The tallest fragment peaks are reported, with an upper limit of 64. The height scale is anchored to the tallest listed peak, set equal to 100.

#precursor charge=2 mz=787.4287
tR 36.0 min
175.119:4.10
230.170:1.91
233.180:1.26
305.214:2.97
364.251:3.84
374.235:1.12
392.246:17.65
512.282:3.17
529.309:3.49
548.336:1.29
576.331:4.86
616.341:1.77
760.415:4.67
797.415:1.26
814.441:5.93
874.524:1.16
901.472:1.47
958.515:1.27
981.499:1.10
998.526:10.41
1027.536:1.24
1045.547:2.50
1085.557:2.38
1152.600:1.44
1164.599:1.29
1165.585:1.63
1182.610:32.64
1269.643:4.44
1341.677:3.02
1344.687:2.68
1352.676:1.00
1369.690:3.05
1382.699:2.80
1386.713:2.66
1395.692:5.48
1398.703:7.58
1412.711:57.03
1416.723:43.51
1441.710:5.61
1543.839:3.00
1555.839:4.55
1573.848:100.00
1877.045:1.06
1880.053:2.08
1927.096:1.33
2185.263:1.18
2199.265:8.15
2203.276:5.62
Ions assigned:
y1 +R: 175.119
y5: 529.309
y6 +S: 616.341
y8 +PT: 814.441
y9 +S: 901.472
y10 +P: 998.526
y11 +S: 1085.557
y12 +P: 1182.610
b1 +[TMTpro]-S: 392.246
b3 +PS: 576.331
b5 +PS: 760.415
b7 +PT: 958.515
b8 +S: 1045.547
y5-NH3: 512.282
y8-NH3: 797.415
y10-NH3: 981.499
y12-H2O: 1164.599
y12-NH3: 1165.585
b8-H2O: 1027.536
a1: 364.251
a3: 548.336
prec: 1573.848
cleaved tag: 305.214
Candidate: [TMTpro]-SPSPSPTSPGSLR (99%)
Modified residues: a TMTpro tag on the N-terminus; Molecular formula: C61[13C]7H113N17[15N]2O23; Matched intensity: 55%; Protein match: Serine/threonine-protein kinase DCLK1 (Dclk1, O08875)

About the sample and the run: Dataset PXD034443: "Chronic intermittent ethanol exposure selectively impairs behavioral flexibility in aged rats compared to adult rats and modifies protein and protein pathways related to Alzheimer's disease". Taxonomy: Rattus norvegicus. Recorded for this sample: material: hippocampus; time: aged (70 weeks old at start); tmt mix: ethanol gavage and water gavage rats; fraction: 22. Proteolysis was carried out with trypsin. These spectra were measured on Q Exactive HF.